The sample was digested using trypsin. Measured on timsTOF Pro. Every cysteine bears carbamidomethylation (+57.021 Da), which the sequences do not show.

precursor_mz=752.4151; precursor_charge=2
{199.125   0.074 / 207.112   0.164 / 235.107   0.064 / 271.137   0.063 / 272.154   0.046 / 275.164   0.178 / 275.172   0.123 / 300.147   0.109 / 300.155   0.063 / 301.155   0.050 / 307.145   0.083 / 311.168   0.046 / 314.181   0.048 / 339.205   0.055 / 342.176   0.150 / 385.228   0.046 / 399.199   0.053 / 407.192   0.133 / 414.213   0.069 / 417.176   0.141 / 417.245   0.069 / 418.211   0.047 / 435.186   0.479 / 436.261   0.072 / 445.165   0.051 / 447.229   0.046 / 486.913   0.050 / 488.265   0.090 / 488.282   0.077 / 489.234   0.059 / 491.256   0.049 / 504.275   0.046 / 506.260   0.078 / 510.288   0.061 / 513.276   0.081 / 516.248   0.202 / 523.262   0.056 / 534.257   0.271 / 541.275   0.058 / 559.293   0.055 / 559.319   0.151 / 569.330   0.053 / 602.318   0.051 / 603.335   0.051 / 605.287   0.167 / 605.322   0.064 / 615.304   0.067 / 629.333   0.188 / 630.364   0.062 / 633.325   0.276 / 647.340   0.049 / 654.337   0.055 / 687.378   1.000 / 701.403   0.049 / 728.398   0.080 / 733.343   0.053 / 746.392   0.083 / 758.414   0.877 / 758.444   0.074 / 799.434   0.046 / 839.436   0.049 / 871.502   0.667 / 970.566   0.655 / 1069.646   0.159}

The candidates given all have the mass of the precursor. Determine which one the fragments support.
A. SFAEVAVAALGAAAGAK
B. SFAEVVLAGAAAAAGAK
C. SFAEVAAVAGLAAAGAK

SFAEVVLAGAAAAAGAK, labeled B. b and y ions with a match: 9 for A, 14 for B and 9 for C.

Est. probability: 99%
Interpreted peaks: 207.112 -> a(2) | 235.107 -> b(2) | 275.172 -> y(3) | 300.155 -> AEV internal | 407.192 -> a(4) | 417.176 -> b(4)-18 | 417.245 -> y(5) | 435.186 -> b(4) | 488.282 -> y(6) | 506.260 -> a(5) | 516.248 -> b(5)-18 | 534.257 -> b(5) | 559.319 -> y(7) | 630.364 -> y(8) | 633.325 -> b(6) | 687.378 -> y(9) | 728.398 -> b(7)-18 | 758.414 -> y(10) | 799.434 -> b(8)-18 | 871.502 -> y(11) | 970.566 -> y(12) | 1069.646 -> y(13)